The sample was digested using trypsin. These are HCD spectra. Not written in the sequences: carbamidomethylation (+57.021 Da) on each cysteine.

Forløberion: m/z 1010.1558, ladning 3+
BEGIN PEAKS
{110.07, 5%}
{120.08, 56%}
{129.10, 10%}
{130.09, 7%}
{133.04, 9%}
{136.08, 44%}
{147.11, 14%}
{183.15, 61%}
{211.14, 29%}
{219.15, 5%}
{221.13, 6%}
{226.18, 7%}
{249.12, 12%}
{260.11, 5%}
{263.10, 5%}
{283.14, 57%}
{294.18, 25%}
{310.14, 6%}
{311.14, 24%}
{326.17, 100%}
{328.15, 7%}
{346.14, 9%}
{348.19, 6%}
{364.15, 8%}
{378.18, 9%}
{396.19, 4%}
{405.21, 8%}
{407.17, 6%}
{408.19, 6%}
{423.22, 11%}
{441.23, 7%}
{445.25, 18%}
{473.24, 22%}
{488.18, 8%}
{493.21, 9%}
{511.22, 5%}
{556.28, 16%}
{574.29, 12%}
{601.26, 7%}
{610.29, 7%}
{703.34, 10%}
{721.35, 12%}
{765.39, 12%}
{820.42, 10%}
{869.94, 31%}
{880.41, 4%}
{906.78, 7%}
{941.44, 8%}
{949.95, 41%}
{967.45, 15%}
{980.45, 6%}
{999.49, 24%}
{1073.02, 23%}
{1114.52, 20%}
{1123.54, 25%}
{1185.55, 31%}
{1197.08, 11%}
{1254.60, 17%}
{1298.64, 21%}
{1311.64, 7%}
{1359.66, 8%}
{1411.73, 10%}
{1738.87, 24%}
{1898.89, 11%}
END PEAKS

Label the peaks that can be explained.
147.11	y1+
294.18	y2+
423.22	y3+
765.39	y6+
880.41	y7+
967.45	y8+
1114.52	y9+
1185.55	y10+
1298.64	y11+
1411.73	y12+
1738.87	y15+
869.94	y15++
1898.89	y16+
949.95	y16++
999.49	y17++
1073.02	y18++
1123.54	y19++
1197.08	y20++
1254.60	y21++
1359.66	y23++
906.78	y23+++
311.14	b2+
408.19	b3+
129.10	y1-H2O+
130.09	y1-NH3+
405.21	y3-H2O+
941.44	y16-NH3++
283.14	a2+
183.15	internal-PL-CO
211.14	internal-PL
221.13	internal-FT-CO
249.12	internal-FT
260.11	internal-VC
263.10	internal-DF
310.14	internal-PTE-H2O
326.17	internal-PLD
328.15	internal-PTE
346.14	internal-DFT-H2O
348.19	internal-TFV
364.15	internal-DFT
378.18	internal-FTF-H2O
396.19	internal-FTF
407.17	internal-FVC
441.23	internal-PTEI
473.24	internal-PLDF
488.18	internal-CPTE
511.22	internal-DFTF
574.29	internal-PLDFT
721.35	internal-PLDFTF
120.08	F immonium
133.04	C(cam) immonium
136.08	Y immonium

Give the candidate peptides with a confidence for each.
- FYPLDFTFVCPTEIIAFSDRADEFK, high, 99%